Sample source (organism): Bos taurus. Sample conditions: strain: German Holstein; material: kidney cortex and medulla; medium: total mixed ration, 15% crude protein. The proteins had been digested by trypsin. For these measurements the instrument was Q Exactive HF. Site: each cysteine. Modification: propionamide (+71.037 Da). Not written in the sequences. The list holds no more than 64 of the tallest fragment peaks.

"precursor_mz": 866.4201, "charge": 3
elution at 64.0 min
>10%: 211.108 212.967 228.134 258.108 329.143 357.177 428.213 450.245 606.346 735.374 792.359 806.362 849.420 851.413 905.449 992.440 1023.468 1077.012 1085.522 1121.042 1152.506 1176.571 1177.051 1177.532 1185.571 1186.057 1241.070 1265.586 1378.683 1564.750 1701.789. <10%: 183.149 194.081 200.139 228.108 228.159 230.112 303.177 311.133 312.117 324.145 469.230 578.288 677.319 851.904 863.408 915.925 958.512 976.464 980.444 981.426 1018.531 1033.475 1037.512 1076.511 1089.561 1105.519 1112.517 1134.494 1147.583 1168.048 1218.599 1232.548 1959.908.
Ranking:
1. VQEAPIEEHWIIECNEGVFQR [99%]
Molecular formula: C115H173N31O36S | Share of listed intensity explained: 77% | Cleavages seen: 16 of 20 | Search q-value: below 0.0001
Annotation: 228.134 b2 | 1085.522 y17++ | 1185.571 y19++ | 1265.586 y10 | 357.177 b3 | 1152.506 y9 | 1378.683 y11 | 211.108 b2-NH3 | 1121.042 y18++ | 1177.051 y19-NH3++ | 1564.750 y12 | 1023.468 y8 | 1176.571 y19-H2O++ | 606.346 y5 | 450.245 y3 | 258.108 internal-QE | 329.143 internal-QEA | 1241.070 y20-NH3++ | 849.420 y7 | 735.374 y6 | 1077.012 y17-NH3++ | 428.213 b4 | 851.413 y13++ | 1701.789 y13 | 200.139 a2 | 303.177 y2 | 915.925 y14++ | 1076.511 y17-H2O++ | 1033.475 b9 | 1959.908 y15 | 469.230 internal-PIEE | 980.444 y15++ | 1112.517 y18-NH3++ | 1134.494 y9-H2O | 324.145 internal-HW | 311.133 internal-QEA-H2O | 230.112 internal-QE-CO